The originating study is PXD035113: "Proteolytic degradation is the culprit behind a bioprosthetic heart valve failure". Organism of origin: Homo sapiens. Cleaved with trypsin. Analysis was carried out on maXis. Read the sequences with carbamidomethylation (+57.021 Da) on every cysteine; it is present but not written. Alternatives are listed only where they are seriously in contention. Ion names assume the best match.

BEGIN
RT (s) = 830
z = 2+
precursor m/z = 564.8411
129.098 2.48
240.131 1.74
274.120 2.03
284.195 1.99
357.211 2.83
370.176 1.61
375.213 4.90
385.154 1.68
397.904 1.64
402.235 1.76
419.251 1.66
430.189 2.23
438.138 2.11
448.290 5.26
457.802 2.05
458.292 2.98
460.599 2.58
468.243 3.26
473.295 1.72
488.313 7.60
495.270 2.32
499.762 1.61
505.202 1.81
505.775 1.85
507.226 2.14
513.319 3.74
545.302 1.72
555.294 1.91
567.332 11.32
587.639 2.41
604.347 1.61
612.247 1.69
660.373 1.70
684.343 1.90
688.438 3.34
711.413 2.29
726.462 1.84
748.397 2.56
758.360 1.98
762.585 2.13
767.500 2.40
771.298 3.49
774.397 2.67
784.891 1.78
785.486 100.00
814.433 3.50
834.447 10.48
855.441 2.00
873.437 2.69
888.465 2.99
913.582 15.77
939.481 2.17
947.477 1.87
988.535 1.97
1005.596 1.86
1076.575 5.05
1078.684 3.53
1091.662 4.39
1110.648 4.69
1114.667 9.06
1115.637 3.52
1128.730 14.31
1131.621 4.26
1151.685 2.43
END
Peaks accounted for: no ion series assigned
Proposed peptide: no peptide assigned